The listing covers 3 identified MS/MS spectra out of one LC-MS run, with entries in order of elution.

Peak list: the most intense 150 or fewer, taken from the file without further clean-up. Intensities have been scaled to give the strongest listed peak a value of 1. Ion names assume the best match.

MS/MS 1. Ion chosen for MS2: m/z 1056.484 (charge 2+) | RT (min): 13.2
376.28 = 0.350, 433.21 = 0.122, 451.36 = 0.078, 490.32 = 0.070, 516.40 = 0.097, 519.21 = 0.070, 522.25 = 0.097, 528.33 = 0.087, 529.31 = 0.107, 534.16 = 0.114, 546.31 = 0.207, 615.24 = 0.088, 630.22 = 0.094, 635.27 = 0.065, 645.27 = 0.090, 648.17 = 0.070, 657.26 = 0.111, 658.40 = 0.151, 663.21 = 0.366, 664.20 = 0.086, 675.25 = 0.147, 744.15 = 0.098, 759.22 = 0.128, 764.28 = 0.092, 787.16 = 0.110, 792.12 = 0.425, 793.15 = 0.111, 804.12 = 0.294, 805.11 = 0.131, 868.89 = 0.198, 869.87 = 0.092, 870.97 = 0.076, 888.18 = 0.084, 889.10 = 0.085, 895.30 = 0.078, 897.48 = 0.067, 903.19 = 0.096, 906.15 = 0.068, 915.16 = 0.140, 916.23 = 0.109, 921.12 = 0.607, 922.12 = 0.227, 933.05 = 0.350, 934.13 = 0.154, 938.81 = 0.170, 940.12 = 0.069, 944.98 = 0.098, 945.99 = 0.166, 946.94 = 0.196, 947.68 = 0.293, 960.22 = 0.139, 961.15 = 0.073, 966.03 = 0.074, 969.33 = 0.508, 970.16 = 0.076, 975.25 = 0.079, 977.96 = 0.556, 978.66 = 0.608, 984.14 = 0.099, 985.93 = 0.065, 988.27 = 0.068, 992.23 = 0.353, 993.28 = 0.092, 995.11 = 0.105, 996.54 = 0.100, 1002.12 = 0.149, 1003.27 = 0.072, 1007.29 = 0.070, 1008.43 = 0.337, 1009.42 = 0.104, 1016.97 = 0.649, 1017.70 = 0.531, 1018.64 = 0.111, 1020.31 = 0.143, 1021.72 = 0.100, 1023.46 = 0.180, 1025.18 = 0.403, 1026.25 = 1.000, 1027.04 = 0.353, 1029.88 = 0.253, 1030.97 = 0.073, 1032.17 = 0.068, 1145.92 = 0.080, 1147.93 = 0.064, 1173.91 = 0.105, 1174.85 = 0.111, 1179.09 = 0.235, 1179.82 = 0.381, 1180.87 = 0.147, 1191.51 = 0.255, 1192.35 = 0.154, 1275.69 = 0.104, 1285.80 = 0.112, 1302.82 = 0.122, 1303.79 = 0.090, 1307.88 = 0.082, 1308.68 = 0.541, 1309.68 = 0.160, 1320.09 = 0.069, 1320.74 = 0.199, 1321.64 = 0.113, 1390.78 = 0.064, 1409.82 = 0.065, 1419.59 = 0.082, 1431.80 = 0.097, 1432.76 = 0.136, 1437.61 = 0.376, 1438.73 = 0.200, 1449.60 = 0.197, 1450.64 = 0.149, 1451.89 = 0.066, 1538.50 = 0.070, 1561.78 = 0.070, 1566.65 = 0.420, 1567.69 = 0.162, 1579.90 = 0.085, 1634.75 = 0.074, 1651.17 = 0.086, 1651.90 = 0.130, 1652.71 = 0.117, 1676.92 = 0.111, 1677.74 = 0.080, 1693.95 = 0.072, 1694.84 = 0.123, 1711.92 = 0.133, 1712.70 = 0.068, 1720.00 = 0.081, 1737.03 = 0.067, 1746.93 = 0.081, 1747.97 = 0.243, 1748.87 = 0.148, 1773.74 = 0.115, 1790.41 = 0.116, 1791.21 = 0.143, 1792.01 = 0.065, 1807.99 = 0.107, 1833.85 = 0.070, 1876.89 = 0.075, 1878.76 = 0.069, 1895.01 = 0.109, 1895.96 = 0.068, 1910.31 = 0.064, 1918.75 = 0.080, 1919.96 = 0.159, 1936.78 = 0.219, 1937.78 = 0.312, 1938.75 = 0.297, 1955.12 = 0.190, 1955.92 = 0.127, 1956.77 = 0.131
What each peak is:
y4 546.31
y5 +E 675.25
y9 1191.51
y11 +EE 1449.60
y14++ +GTE 868.89
b1 +[+304.2054]-A 376.28
b2 +G 433.21
b3 +T 534.16
b4 +E 663.21
b5 +E 792.12
b6 +E 921.12
b9 +EEE 1308.68
b10 +E 1437.61
b11 +E 1566.65
b12 +Q 1694.84
b14 +SR 1937.78
b14++ 969.33
y4-H2O 528.33
y4-NH3 529.31
y5-H2O 657.26
b3-H2O 516.40
b4-H2O 645.27
b10-H2O 1419.59
a4 635.27
a5 764.28
b4 M+1 664.20
b5 M+1 793.15
b6 M+1 922.12
y9 M+1 1192.35
b9 M+1 1309.68
b10 M+1 1438.73
y11 M+1 1450.64
b11 M+1 1567.69
b14 M+1 1938.75
Top hit: [+304.2054]-AGTEEEEEEEEQSRR
Confidence: 0.99
Formula: C76[13C]7H134N25[15N]O38; Measured neutral mass: 2110.953 Da; Residues the ladder does not order: S13-R14

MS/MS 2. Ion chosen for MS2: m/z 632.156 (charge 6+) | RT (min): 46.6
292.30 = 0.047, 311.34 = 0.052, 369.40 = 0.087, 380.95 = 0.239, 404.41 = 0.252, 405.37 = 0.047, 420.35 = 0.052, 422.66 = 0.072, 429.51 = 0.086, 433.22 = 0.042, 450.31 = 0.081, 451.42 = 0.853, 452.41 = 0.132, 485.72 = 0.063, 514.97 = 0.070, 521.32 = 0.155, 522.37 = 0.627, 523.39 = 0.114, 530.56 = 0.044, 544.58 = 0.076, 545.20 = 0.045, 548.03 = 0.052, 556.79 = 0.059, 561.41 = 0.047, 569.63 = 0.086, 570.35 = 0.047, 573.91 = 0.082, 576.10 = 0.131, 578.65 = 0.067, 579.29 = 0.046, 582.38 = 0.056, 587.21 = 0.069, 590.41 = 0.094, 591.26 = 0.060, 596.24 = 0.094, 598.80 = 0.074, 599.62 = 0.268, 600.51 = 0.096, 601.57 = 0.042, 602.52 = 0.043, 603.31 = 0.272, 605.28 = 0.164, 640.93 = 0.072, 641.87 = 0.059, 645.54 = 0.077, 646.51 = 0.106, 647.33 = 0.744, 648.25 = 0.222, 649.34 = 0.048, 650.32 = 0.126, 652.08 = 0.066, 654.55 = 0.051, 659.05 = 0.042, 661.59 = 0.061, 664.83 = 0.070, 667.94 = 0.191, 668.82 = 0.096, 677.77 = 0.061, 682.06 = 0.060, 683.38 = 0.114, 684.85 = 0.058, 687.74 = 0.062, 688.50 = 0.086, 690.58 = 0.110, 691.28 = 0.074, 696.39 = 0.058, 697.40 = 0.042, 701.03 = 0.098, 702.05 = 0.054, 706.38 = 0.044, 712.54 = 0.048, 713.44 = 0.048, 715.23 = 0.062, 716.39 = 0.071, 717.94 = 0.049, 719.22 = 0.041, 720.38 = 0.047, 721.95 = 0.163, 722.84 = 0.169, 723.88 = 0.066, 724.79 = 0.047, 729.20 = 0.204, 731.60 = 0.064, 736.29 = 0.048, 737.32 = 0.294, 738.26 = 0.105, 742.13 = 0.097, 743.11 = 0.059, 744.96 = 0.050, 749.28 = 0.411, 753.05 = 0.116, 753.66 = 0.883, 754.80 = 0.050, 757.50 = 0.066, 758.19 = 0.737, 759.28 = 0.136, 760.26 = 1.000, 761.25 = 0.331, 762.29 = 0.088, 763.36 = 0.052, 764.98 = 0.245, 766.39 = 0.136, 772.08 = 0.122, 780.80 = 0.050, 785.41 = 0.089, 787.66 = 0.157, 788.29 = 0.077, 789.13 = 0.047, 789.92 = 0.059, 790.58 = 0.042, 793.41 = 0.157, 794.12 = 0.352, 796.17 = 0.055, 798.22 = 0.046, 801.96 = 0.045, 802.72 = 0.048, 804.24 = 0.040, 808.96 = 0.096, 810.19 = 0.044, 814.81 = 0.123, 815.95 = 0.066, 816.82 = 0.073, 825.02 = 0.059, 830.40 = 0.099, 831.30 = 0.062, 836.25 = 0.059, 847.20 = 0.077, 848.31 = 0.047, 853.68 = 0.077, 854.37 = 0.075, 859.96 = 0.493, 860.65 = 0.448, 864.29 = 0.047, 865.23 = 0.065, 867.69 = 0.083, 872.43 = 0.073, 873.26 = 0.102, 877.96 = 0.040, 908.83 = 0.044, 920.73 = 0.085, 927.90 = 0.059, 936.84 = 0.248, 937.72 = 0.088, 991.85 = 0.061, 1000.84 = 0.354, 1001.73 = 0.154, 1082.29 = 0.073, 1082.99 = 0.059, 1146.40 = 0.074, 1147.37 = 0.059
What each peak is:
y1 +K[+304.2054] 451.42
y2 +A 522.37
y3 +Q 650.32
y4 +S 737.32
y4++ 369.40
b1 +[+304.2054]-V 404.41
b3 +AD 590.41
b4 +G 647.33
b5 +L 760.26
b14++ 859.96
b1 M+1 405.37
y1 M+1 452.41
y2 M+1 523.39
b4 M+1 648.25
y4 M+1 738.26
b5 M+1 761.25
Top hit: [+304.2054]-VADGLPLAASM[+15.9949]QEDEQSGRDLQQYQSQAK[+304.2054]
Confidence: 0.99
Formula: C145[13C]14H259N45[15N]2O57S; Measured neutral mass: 3786.892 Da; Residues the ladder does not order: A2-D3, P6-D14, E15-Q25

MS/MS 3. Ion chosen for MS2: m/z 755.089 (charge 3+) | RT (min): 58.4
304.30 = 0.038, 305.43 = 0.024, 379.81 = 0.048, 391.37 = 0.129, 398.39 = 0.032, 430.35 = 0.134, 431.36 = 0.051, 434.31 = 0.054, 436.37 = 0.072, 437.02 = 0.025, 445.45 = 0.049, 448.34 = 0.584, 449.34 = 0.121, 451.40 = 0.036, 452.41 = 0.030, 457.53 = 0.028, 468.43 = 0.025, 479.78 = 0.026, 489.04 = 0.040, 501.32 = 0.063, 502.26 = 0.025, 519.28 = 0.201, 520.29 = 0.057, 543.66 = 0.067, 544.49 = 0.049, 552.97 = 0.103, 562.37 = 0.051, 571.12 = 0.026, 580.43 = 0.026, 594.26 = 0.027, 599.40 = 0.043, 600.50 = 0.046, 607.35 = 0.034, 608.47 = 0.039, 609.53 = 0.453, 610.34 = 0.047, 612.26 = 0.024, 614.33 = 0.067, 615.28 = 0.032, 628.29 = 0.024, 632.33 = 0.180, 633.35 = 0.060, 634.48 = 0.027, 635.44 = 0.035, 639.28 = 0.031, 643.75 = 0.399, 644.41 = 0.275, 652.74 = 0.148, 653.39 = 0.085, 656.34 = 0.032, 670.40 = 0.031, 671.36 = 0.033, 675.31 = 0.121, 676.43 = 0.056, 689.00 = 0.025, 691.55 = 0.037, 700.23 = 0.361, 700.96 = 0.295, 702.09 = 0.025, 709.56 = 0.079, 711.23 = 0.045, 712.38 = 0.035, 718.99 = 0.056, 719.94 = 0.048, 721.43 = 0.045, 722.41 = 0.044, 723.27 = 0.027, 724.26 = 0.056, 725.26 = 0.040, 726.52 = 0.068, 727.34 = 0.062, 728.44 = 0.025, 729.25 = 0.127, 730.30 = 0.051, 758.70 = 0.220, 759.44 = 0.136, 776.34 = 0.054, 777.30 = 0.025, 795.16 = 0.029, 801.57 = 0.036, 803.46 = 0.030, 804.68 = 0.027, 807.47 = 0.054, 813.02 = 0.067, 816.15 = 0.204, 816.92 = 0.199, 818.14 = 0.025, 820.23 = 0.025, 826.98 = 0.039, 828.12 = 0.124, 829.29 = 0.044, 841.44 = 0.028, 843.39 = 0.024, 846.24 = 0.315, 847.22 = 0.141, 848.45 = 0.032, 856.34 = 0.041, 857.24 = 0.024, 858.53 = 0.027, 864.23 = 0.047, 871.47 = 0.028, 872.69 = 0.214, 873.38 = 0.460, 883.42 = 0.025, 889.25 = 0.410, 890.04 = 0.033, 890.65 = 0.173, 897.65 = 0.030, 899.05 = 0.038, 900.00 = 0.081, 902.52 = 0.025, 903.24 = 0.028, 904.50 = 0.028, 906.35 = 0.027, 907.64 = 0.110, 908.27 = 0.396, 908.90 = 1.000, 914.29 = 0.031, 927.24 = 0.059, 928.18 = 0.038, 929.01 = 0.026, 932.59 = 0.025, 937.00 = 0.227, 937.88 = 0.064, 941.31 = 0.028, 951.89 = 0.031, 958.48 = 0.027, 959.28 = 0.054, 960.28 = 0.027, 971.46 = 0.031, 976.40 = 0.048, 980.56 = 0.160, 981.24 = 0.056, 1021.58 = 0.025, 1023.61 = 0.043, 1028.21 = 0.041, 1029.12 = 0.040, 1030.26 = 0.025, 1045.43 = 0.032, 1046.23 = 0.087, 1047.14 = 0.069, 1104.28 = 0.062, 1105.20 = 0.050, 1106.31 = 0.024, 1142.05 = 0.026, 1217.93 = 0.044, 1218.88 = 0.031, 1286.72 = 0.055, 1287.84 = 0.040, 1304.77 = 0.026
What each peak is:
y3 +SER 391.37
y4 +G 448.34
y5 +A 519.28
y6 +L 632.33
y8 +VD 846.24
y12++ 644.41
b1 +[+304.2054]-E 434.31
b2 +Q 562.37
b3 +I 675.31
b5 +TI 889.25
b7++ +SQ 552.97
b8++ +L 609.53
b9 +S 1304.77
b9++ 652.74
b13++ 873.38
b14++ +A 908.90
b15++ +G 937.00
b16++ +S 980.56
y4-H2O 430.35
y7-H2O 729.25
b4-NH3 or b11++ 759.44
y4-H2O M+1 431.36
y4 M+1 449.34
y5 M+1 520.29
y6 M+1 633.35
b3 M+1 676.43
y8 M+1 847.22
Top hit: [+304.2054]-EQITISQLSLVDLAGSER
Confidence: 0.90
Formula: C90[13C]7H167N26[15N]O34; Measured neutral mass: 2262.245 Da; Residues the ladder does not order: T4-I5, V11-D12, E17-R18

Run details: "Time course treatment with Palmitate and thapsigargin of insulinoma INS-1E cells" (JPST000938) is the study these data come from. Sample from Rattus rattus. Sample details: material: INS-1E insulinoma cells; strain: INS-1E. Peptides were produced with trypsin as the protease. The spectra come from LTQ Orbitrap Velos, and fragmentation was by CID. Low-resolution MS/MS; allow 0.5 m/z on fragment masses.